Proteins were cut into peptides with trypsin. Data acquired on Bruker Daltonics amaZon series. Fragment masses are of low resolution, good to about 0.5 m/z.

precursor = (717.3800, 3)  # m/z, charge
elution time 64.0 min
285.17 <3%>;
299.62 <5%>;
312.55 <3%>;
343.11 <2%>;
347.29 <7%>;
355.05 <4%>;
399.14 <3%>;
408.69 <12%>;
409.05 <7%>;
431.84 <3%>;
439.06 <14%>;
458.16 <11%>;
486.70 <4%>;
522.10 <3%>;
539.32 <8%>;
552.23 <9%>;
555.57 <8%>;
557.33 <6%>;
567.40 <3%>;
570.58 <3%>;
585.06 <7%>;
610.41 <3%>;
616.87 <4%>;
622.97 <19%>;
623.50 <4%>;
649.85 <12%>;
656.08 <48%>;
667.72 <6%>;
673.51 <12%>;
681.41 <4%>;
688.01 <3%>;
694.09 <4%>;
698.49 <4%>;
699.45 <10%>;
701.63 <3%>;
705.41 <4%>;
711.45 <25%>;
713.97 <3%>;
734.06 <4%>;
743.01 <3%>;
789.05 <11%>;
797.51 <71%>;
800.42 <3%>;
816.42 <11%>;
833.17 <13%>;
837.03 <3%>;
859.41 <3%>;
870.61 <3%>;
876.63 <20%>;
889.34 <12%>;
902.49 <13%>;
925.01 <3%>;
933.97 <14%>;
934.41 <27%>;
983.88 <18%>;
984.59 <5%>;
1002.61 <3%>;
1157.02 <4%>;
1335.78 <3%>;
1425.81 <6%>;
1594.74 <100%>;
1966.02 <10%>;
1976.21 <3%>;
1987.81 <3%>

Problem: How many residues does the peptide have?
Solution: A total of 21 residues.

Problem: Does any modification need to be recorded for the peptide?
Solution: No, there is none to report.

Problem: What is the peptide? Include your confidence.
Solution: ALVDSAPAPVKEGVPKEDAEK
Estimated probability: 99%

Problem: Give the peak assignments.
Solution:
797.51 → y15++
656.08 → y19+++ or y12-H2O++
934.41 → y18++
711.45 → p-H2O+++
876.63 → y17++
622.97 → y18+++
983.88 → y19++
902.49 → b18++
833.17 → y16++
408.69 → y7++
816.42 → y7
458.16 → y8++ or a5
1966.02 → y19
539.32 → b6-H2O
347.29 → y3
1425.81 → y13
557.33 → b6
486.70 → y9++
399.14 → b4
925.01 → y18-H2O++
1002.61 → b20++

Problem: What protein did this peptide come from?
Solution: Large ribosomal subunit protein bL12 (rplL, A0A975GL12), residues 93 to 113.